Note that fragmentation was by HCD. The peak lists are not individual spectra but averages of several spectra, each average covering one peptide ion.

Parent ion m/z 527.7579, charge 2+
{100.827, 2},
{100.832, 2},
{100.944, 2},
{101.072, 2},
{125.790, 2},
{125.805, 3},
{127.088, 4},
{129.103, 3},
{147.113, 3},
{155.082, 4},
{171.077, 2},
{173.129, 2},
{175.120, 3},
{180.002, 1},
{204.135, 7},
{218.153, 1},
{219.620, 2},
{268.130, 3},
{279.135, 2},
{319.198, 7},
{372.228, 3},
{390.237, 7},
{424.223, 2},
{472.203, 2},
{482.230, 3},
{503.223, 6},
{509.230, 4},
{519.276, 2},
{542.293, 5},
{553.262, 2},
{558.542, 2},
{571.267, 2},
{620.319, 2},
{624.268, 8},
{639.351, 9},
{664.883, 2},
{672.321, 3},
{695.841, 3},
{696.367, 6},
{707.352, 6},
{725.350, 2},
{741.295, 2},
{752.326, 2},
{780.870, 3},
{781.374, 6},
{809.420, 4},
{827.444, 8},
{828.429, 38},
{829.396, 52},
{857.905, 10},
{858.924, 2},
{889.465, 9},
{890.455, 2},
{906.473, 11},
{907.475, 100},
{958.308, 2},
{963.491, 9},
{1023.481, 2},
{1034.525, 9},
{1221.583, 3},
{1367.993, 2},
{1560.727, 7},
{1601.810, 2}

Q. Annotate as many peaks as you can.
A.
147.113	y1
218.153	y2
319.198	y3
390.237	y4
519.276	y5
620.319	y6
707.352	y7
907.475	y9
129.103	y1-H2O
372.228	y4-H2O
889.465	y9-H2O
890.455	y9-NH3
171.077	b2-CH4SO
672.321	b7-CH4SO

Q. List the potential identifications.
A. M(ox)SLSTEATAK
Estimated confidence: almost certain, 99%

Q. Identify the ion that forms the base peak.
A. The signal at m/z 907.475 corresponds to y9, namely the last 9 residues (SLSTEATAK), charge 1+.

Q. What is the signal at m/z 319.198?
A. m/z 319.198 is assigned as y3, that is, the last 3 residues (TAK), charge 1+.